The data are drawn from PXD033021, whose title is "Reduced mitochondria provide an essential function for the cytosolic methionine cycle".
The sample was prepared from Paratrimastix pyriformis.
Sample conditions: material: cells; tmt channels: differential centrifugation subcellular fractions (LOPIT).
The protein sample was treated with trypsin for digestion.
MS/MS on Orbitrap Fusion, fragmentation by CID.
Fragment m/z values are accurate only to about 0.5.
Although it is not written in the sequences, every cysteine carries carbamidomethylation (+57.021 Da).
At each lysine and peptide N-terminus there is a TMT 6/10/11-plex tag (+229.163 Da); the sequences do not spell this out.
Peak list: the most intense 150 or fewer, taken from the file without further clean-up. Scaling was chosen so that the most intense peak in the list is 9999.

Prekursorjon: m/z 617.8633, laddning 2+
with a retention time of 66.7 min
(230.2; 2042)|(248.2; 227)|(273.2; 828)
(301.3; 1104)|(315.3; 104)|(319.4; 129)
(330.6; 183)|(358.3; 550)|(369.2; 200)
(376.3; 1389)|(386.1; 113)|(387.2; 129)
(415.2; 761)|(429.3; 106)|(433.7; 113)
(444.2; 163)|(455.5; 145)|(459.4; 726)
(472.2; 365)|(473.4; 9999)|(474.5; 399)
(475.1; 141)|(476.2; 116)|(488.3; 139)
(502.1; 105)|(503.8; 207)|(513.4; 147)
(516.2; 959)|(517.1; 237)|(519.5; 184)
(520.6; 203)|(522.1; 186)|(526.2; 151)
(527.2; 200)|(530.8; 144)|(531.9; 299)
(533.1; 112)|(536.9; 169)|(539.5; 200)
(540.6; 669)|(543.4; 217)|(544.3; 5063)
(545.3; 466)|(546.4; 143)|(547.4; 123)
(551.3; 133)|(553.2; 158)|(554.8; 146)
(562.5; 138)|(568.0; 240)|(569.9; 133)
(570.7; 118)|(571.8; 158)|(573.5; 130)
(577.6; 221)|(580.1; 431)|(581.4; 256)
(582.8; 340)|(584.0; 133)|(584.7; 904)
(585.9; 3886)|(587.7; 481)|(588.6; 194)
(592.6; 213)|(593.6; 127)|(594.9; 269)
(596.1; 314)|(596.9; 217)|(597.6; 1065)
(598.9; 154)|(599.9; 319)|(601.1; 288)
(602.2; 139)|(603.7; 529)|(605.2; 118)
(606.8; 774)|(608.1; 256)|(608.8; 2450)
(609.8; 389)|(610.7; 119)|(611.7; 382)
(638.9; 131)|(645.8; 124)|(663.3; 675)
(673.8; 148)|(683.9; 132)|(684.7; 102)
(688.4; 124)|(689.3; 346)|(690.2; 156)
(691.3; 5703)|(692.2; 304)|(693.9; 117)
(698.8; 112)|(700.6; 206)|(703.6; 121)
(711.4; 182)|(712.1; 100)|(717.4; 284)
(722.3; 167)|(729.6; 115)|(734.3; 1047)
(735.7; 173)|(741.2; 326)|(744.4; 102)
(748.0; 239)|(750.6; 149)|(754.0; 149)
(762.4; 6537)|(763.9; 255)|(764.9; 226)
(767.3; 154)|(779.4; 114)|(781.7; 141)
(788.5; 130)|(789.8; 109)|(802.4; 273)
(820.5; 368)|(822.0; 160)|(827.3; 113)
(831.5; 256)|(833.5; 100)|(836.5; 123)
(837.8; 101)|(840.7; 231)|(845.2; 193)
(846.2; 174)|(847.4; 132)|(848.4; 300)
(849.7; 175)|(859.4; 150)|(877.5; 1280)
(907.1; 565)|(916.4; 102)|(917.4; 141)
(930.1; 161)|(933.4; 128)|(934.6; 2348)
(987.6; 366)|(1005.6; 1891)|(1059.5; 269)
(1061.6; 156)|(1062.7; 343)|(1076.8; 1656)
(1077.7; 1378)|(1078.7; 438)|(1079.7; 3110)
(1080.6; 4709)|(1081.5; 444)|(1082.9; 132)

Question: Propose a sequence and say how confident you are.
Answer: AGGEFAPK - 99%

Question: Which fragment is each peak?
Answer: [(273.2, "a1"), (301.3, "b1"), (376.3, "y1"), (415.2, "b3"), (473.4, "y2"), (474.5, "y2 13C"), (544.3, "y3 or b4"), (608.8, "precursor-H2O 2+"), (691.3, "y4 or b5"), (762.4, "b6"), (820.5, "y5"), (877.5, "y6"), (934.6, "y7")]